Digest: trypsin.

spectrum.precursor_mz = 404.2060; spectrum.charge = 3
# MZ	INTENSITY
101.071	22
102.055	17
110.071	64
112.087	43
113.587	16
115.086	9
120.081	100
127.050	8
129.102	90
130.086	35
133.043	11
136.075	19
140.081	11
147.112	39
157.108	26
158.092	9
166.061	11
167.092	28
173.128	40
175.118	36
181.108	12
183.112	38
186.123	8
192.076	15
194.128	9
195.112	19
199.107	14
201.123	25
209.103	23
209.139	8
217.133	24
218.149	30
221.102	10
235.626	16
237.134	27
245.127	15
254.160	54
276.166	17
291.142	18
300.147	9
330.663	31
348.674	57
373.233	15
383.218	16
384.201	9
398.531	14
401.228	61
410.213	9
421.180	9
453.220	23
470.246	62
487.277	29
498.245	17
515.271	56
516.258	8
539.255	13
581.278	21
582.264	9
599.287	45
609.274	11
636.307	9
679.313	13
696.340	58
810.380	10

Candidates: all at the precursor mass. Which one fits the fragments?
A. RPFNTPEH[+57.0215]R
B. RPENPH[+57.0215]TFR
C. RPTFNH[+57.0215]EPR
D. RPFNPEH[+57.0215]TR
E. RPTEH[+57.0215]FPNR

RPFNPEH[+57.0215]TR, listed as D.

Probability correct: 0.90
Marked peaks:
Imm-E 102.06
Imm-H 110.07
Imm-R-NH3 112.09
Imm-F 120.08
y1-H2O 157.11
y1-NH3 158.09
y1 175.12
internal-PF-CO 217.13
y3^2+ 235.63
b2-NH3 237.13
internal-PF 245.13
b2 254.16
y2 276.17
y4-H2O^2+ 291.14
y4^2+ 300.15
y5^2+ 348.67
a3 373.23
b3-H2O 383.22
b3-NH3 384.20
parent-NH3^3+ 398.53
b3 401.23
internal-PEH[+57.0215] 421.18
y3-NH3 453.22
y3 470.25
a4 487.28
b4-NH3 498.25
b4 515.27
y4-H2O 581.28
y4-NH3 582.26
y4 599.29
y5-NH3 679.31
y5 696.34
y6 810.38